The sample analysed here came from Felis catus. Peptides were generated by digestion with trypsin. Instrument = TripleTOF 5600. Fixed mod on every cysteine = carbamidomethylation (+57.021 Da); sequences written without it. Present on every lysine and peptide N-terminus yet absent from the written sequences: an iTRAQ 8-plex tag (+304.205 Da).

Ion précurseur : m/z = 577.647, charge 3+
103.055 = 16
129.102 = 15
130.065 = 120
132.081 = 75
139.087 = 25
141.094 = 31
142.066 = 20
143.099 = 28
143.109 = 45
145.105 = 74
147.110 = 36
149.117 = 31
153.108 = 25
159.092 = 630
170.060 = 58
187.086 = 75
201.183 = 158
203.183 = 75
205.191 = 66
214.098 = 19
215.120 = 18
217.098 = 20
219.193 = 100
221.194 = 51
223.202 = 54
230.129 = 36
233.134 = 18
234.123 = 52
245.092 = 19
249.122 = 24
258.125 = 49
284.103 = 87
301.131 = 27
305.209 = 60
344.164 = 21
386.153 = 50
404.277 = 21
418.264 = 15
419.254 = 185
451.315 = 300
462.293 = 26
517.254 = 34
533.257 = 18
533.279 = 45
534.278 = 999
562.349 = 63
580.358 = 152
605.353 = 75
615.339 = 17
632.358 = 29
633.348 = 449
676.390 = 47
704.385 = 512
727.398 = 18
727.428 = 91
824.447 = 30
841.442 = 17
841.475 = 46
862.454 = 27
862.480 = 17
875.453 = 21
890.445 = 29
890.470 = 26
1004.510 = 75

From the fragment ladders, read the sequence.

With m/z 577.647 and charge 3+, the precursor has a neutral mass of 1729.919 Da.

Start at 19.018 (water plus a proton) and follow the y series from the C-terminus:
y1 451.315: +432.297 = K(+304.21)
y2 580.358: +129.043 = E
y3 727.428: +147.070 = F
y4 841.475: +114.047 = N
Gap from the last y ion to MH+: 889.45 = residues not identified by this step

From a start of one proton (1.007), the b ions read from the N-terminal end:
b1 419.254: +418.247 = N with the terminal +304.21
b2 534.278: +115.024 = D
b3 633.348: +99.070 = V
b4 704.385: +71.037 = A
b5 890.470: +186.085 = W
b6 1004.510: +114.040 = N
MH+ minus water minus the last b ion: 708.41 = residues not identified by this step

The sequence assigned to this spectrum is NDVAWNFEK, and its computed mass is 1729.925 Da.

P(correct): 99%
Fragment assignments: imm. W = 159.09, internal AW-CO = 230.13, internal AW = 258.13, internal WN = 301.13, intact tag = 305.21, b1 = 419.25, y1 = 451.32, b2-NH3 = 517.25, b2 = 534.28, y2-H2O = 562.35, y2 = 580.36, a3 = 605.35, b3-H2O = 615.34, b3 = 633.35, a4 = 676.39, b4 = 704.39, y3 = 727.43, y4-NH3 = 824.45, y4 = 841.48, b5 = 890.47, b6 = 1004.51